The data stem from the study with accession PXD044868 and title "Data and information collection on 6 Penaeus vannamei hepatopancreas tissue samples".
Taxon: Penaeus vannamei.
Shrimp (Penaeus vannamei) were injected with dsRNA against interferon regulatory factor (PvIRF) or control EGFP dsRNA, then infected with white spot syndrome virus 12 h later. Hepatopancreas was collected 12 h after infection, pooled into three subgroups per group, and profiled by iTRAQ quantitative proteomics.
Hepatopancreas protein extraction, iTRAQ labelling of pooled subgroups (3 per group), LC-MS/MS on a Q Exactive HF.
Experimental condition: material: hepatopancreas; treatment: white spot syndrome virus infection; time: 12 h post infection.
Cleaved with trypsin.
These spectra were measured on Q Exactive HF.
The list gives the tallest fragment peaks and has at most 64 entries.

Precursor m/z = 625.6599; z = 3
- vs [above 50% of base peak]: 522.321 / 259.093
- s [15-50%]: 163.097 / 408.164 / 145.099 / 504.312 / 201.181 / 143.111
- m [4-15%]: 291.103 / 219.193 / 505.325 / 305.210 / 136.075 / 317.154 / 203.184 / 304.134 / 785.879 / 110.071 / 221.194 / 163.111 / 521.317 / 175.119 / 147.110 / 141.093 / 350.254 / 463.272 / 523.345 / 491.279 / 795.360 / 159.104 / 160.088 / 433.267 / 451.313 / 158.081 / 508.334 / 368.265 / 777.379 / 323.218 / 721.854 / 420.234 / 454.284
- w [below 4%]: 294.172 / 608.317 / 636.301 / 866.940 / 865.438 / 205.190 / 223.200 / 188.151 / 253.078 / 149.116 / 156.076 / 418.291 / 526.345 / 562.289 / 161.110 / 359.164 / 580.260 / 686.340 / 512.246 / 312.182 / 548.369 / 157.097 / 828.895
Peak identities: {"175.119": "y(1) +R", "512.246": "y(4) +SSY", "795.360": "y(7) +PGE", "686.340": "y(12)^2", "721.854": "y(13)^2 +A", "433.267": "b(1) +[+304.2054]-Q", "504.312": "b(2) +A", "136.075": "Imm-Y", "305.210": "whole tag"}
What it could be:
  [+304.2054]-QAGTVYRPGESSYR, probability 0.55
Measured neutral mass: 1873.958 Da